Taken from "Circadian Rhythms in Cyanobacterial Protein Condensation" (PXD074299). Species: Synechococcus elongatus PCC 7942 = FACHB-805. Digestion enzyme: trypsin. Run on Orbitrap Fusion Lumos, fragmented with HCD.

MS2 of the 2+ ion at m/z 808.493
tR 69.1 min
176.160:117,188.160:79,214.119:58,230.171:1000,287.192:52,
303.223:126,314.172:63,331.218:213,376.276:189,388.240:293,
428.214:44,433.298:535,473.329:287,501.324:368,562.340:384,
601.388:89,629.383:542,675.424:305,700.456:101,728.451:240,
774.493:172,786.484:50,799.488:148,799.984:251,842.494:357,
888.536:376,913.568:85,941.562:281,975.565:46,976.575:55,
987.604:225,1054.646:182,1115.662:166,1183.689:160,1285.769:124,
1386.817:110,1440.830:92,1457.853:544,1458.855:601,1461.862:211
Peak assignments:
376.276	y1
433.298	y2
562.340	y3
675.424	y4
774.493	y5
888.536	y6
987.604	y7
1115.662	y8
1285.769	y10
331.218	b1
388.240	b2
501.324	b3
629.383	b4
728.451	b5
842.494	b6
941.562	b7
1054.646	b8
1183.689	b9
303.223	a1
473.329	a3
601.388	a4
700.456	a5
913.568	a7
799.488	parent-H2O²⁺
799.984	parent-NH3²⁺
214.119	internal VN
230.171	whole tag
Match: [+229.1629]-TGIQVNVIEGK[+229.1629]
Confidence: 0.99
Alternative assignments: nothing close
Calculated mass: 1614.9711 Da
Share of listed intensity explained: 78%
Backbone bonds with an ion: 10 of 10
Protein match: Iron transport system substrate-binding protein (Synpcc7942_1409, Q31ND0)
Species: Synechococcus elongatus
Neutral mass: 1614.971 Da